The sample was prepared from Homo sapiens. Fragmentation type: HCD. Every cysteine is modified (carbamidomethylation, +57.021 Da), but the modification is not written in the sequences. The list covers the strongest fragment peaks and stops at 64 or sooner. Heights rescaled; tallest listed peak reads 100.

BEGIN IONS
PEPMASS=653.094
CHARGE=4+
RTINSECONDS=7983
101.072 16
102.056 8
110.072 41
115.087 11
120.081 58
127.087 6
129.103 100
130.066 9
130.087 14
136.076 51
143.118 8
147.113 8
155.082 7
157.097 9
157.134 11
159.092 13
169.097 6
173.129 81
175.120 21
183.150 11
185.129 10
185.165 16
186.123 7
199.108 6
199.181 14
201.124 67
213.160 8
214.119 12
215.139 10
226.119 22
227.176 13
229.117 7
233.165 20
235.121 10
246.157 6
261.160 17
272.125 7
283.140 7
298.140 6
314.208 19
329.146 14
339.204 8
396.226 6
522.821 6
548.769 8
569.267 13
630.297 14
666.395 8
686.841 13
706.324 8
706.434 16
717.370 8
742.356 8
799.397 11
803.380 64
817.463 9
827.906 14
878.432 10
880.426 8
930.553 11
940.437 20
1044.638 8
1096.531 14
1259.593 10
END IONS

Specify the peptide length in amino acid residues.
Length: 25 residues.

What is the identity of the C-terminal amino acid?
R, arginine.

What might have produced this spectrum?
SLIVGGVDLTGPQLYGVHPHGSYSR (prob. 99%)

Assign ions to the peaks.
immonium Q 101.072
immonium H 110.072
int GP-CO 127.087
int VG-CO 129.103
immonium Y 136.076
int GP 155.082
int VG 157.097
a(2) 173.129
y(1) 175.120
int IV-CO 185.165
int LI-CO 199.181
b(2) 201.124
int IV 213.160
int VGG 214.119
int LT 215.139
int PQ 226.119
int LI 227.176
int DL 229.117
int HP 235.121
int GVD 272.125
int GPQ 283.140
b(3) 314.208
int GGVD 329.146
int PQL 339.204
int GPQL 396.226
y(10)++ 548.769
y(5) 569.267
y(11)++ 630.297
y(12)++ 686.841
y(6) 706.324
y(13)-NH3++ 742.356
y(14)++ 799.397
y(7) 803.380
y(15)++ 827.906
y(16)++ 878.432
y(8) 940.437
y(10) 1096.531
y(11) 1259.593

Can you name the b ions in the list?
b2 and b3.

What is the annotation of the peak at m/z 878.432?
What appears at m/z 878.432 is y(16)++, namely the last 16 residues (TGPQLYGVHPHGSYSR), charge 2+.

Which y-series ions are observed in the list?
y1, y5, y6, y7, y8, y10, y11, y12, y14, y15 and y16.